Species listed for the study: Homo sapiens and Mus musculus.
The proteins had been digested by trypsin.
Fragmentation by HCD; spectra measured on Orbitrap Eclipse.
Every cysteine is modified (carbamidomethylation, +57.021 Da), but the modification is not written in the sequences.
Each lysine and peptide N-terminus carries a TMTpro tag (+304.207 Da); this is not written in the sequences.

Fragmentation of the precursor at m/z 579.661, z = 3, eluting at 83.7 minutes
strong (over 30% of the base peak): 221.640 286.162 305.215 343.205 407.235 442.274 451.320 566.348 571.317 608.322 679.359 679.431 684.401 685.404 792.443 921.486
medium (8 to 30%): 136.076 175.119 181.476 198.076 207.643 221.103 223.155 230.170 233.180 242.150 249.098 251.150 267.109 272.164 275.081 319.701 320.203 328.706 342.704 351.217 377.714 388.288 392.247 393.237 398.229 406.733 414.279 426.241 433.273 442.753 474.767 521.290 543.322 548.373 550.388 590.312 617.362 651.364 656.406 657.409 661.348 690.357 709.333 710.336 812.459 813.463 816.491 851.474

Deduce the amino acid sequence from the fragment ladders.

The uncharged mass of the precursor at m/z 579.661 (3+) is 1735.961 Da.

Take water plus a proton (19.018) as the start and read the y series from the C-terminus:
y1 451.320: +432.302 = K(+304.21)
y2 566.348: +115.028 = D
y3 679.431: +113.083 = L/I
y4 816.491: +137.060 = H
From the final y ion to the full peptide (MH+): 920.48 = a stretch of undetermined residues

Reading the b ions from the N-terminus, with a proton (1.007) as the start:
b1 392.247: +391.240 = S with the terminal +304.21
b2 521.290: +129.043 = E
b3 608.322: +87.032 = S
b4 679.359: +71.037 = A
b5 792.443: +113.084 = L/I
b6 921.486: +129.043 = E

With a calculated mass of 1735.960 Da, SESAIEHIDK is the matched peptide. Caveat: nothing in these steps tells L from I.

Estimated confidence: 0.99
Peak annotations: whole tag 305.215; b1 392.247; y1 451.320; b2 521.290; y2 566.348; b3-H2O 590.312; b3 608.322; a4 651.364; b4-H2O 661.348; b4 679.359; y3 679.431; b5 792.443; y4 816.491; b6 921.486